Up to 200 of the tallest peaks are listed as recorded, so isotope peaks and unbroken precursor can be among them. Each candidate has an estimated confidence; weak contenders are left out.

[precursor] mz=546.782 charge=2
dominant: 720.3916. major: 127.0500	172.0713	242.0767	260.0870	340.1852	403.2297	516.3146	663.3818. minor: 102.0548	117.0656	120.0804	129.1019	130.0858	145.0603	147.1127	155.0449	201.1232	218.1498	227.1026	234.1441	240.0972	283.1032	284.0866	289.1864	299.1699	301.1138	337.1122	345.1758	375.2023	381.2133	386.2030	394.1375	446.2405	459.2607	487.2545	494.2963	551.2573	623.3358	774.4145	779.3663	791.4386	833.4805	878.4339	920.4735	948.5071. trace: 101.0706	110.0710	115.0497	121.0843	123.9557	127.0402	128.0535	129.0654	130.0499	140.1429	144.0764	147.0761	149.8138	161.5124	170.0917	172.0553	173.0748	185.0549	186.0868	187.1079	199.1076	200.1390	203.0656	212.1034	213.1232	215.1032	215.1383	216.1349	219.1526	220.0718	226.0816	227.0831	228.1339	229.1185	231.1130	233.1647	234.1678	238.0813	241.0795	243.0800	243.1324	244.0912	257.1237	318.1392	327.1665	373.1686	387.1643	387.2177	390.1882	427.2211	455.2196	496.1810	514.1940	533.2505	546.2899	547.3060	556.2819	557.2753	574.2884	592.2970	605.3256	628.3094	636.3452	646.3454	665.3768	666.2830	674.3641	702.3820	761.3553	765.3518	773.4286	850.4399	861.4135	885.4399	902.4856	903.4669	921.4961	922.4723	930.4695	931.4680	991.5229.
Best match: GSDLPELFSK (99%)
Modifications: none; Matched intensity: 45%; Order not fixed by the main ion series: G1-S2
Annotation: 720.39 y6+, 242.08 b3-H2O+, 260.09 b3+, 127.05 b2-H2O+, 340.19 internal LPE, 381.21 y3+, 494.30 y4+, 102.05 immonium E, 147.11 y1+, 234.14 y2+, 948.51 y8+, 345.18 a4+, 129.10 y1-H2O+, 487.25 internal PELF, 833.48 y7+, 120.08 immonium F, 623.34 y5+, 145.06 b2+, 117.07 a2+, 130.09 y1-NH3+, 373.17 b4+, 702.38 y6-H2O+, 574.29 internal PELFS, 243.08 b3-H2O+ isotope, 931.47 y8-NH3+, 216.13 y2-H2O+, 605.33 y5-H2O+, 128.05 b2-H2O+ isotope, 121.08 immonium F isotope

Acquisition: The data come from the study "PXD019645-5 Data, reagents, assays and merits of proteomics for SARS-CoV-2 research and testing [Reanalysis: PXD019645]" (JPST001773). Deep-scale proteomes of cell line models used in SARS-CoV-2 research (Calu-3, Caco-2, ACE2-transfected A549, Vero E6) and proteome changes upon viral infection of Vero E6 cells, reanalysed here. Digested with trypsin. The measurements were made on Orbitrap Fusion Lumos.